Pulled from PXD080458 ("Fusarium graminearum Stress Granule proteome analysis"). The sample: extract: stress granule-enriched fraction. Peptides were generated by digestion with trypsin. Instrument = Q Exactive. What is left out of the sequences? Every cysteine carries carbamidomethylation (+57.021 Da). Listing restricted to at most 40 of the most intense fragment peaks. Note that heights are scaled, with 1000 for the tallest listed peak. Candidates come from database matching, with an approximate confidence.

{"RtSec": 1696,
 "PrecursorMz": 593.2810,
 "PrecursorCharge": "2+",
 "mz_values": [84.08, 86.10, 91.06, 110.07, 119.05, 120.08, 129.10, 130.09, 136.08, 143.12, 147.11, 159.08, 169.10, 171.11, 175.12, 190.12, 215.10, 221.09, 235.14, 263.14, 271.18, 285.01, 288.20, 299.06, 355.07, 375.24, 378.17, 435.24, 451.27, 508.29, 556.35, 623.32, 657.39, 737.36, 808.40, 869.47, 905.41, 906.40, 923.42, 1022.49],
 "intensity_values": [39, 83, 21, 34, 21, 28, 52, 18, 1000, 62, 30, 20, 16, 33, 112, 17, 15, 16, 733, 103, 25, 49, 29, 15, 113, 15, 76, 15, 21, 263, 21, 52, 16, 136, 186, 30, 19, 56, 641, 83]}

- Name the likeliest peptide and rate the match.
  YVDANDGYLR, near certain, 99%

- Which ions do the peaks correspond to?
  [(86.10, "imm(L/I)"), (136.08, "imm(Y)"), (175.12, "y_1+"), (215.10, "internal-VD"), (235.14, "a_2+"), (263.14, "b_2+"), (271.18, "y_2-NH3+"), (288.20, "y_2+"), (378.17, "b_3+"), (451.27, "y_3+"), (508.29, "y_4+"), (623.32, "y_5+"), (737.36, "y_6+"), (808.40, "y_7+"), (905.41, "y_8-H2O+"), (906.40, "y_8-NH3+"), (923.42, "y_8+"), (1022.49, "y_9+")]

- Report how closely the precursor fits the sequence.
  We calculate m/z 593.2804, so the error is +1.0 ppm.

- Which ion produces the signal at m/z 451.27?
  What appears at m/z 451.27 is y_3+, namely the last 3 residues (YLR), charge 1+.

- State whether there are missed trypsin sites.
  No missed cleavages.

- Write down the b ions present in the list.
  b2 and b3.